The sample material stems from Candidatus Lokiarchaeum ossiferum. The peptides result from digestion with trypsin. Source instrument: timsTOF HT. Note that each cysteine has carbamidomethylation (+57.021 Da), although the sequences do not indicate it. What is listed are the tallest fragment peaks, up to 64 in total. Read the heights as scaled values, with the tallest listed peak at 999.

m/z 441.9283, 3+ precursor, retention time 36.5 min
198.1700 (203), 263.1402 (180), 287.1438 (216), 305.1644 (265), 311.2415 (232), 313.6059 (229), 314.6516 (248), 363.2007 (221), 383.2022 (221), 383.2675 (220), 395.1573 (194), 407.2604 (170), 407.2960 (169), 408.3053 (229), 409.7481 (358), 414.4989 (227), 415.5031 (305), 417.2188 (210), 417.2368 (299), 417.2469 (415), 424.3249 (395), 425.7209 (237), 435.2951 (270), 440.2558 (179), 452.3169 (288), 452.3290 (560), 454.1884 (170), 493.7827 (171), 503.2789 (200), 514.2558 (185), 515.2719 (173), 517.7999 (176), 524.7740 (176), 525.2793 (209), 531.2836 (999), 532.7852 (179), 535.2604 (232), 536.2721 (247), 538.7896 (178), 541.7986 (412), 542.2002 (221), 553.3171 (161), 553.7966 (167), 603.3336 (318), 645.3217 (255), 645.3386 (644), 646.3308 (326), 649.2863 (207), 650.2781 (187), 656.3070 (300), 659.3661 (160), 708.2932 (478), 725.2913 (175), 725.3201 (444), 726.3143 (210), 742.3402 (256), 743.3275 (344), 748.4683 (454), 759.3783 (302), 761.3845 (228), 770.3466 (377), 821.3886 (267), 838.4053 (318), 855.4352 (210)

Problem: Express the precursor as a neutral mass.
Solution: A neutral mass of 1322.763 Da follows from (m/z − 1.00728) × 3.

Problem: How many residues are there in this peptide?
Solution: It has 11 residues.

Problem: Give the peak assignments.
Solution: a3 = 311.2415, y5-NH3(2+) = 314.6516, y3 = 417.2469, b4-NH3 = 435.2951, b4 = 452.3290, y4-NH3 = 514.2558, y4 = 531.2836, y9(2+) = 541.7986, y5 = 645.3386, y6-NH3 = 742.3402, y6 = 759.3783, y7-NH3 = 855.4352

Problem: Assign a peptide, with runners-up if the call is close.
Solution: KIPLLNNNIER
Reliability: confident, 99%

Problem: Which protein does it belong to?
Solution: Uncharacterized protein (NEF87_004556, A0ABY6I0C3), residues 168 to 178.

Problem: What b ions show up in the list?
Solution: b4.

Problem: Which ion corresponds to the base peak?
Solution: m/z 531.2836, ion y4, the last 4 residues (NIER), charge 1+.